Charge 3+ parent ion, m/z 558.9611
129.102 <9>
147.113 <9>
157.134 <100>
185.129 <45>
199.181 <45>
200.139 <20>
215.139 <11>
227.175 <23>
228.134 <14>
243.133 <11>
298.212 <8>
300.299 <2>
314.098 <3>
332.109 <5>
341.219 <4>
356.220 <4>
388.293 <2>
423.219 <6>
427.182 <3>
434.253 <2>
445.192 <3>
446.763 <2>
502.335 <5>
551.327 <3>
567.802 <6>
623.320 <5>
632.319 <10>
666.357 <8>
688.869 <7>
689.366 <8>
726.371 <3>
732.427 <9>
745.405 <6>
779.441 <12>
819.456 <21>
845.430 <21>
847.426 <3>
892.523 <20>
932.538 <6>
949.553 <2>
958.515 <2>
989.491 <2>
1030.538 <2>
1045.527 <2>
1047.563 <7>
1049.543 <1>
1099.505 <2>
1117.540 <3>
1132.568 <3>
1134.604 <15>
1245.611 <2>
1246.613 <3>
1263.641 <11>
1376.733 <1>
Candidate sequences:
1. ALINMSSLPAQDKMR (99%)
Modified residues: none | Molecular formula: C70H123N21O22S2 | Calculated mass: 1673.8593 Da | Precursor mass error: +1.3 ppm | Taxon: Mus musculus | Neutral mass: 1673.861 Da | Residues the ladder does not order: A1-L2, P9-D12, K13-R15
Marked peaks:
y3 434.253
y7 845.430
y7^2 423.219
y8 958.515
y9 1045.527
y10 1132.568
y11 1263.641
y11^2 632.319
b2 185.129
b3 298.212
y11-18 1245.611
y11-17 1246.613
a2 157.134
int LIN 341.219
Probably co-isolated: AILLESDLSTENKLK [z=3] - y1 147.113, y3 388.293, y4 502.335, y6 732.427, y7 819.456, y8 932.538, y9 1047.563, y10 1134.604, y12 1376.733

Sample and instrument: The sample comes from Mus musculus. Sample conditions: material: nuclear extract; extract: GFP-trap immunoprecipitate. Digestion enzyme: trypsin. Mass spectrometer: Q Exactive HF-X. Fragmentation method: HCD.